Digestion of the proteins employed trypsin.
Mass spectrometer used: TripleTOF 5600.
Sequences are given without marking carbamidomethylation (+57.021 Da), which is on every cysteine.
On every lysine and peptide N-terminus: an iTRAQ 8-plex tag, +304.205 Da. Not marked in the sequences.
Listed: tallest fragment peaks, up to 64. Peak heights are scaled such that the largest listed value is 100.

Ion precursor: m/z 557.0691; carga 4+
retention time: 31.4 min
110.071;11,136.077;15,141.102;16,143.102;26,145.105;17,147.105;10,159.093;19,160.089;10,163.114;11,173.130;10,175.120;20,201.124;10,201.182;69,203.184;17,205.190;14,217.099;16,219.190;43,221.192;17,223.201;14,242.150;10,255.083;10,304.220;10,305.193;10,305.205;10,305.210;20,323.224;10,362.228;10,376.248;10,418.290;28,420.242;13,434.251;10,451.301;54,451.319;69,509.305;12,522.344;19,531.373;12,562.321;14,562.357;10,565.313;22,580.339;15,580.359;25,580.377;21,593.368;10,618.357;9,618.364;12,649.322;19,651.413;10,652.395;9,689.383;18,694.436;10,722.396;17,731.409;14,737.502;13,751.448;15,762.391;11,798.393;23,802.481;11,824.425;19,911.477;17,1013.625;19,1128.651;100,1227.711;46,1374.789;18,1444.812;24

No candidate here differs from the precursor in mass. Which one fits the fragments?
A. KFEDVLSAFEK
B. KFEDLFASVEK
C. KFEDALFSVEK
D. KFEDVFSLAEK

D - KFEDVFSLAEK.

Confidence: 99%
Annotation:
1128.651 b4
451.319 y1
1227.711 b5
580.359 y2
1444.812 b7-NH3
305.210 intact tag
1013.625 b3
1374.789 b6
722.396 b7-H2O^2
731.409 b7^2
737.502 b1
562.357 y2-H2O